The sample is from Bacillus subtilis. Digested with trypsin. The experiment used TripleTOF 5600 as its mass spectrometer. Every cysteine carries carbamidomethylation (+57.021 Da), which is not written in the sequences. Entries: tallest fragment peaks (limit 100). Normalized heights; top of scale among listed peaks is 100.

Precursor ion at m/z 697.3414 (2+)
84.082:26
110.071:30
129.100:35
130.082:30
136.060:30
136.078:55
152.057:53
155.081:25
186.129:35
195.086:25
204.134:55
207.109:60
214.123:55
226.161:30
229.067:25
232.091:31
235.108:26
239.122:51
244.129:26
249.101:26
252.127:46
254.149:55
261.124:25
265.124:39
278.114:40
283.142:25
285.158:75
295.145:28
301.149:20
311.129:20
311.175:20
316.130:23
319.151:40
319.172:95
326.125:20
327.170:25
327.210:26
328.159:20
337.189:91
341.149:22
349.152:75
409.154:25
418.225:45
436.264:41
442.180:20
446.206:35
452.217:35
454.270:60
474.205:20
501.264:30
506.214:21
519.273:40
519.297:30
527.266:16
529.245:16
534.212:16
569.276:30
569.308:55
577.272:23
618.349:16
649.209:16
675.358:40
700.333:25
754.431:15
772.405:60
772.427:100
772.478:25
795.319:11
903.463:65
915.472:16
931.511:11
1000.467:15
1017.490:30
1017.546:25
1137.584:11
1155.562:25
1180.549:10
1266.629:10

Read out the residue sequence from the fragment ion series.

Precursor neutral mass is 1392.668 Da (m/z 697.3414, charge state 2+).

y series, C-terminal residue first, counted from water plus a proton (19.018):
y2 204.134: +185.116 = possibly G + K (order not shown)
y4 418.225: +214.091 = possibly D + V (order not shown)
y5 519.273: +101.048 = T
y6 618.349: +99.076 = V
y7 675.358: +57.009 = G
y8 772.427: +97.069 = P
y9 903.463: +131.036 = M
y10 1017.490: +114.027 = N
y11 1180.549: +163.059 = Y
MH+ exceeds the last y ion by 213.13, corresponding to possibly G + R, or N + V (order not shown)

That gives {213.13}YNMPGVT{214.091}{185.116}; these steps do not settle the rest.

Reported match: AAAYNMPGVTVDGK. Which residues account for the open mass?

AAA weighs 213.111, for the gap of 213.13.
VD weighs 214.095, for the gap of 214.091.
GK weighs 185.116, for the gap of 185.116.
Its calculated mass is 1392.671 Da, and the precursor gives 1392.668.

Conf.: near certain
Peak identities:
* 129.100 = y1-H2O
* 136.078 = Y immonium
* 204.134 = y2
* 214.123 = b3
* 254.149 = internal PGV
* 301.149 = y3-H2O
* 409.154 = internal YNM
* 418.225 = y4
* 474.205 = b5-NH3
* 501.264 = y5-H2O
* 519.273 = y5
* 618.349 = y6
* 675.358 = y7
* 772.427 = y8
* 903.463 = y9
* 1000.467 = y10-NH3
* 1017.490 = y10
* 1180.549 = y11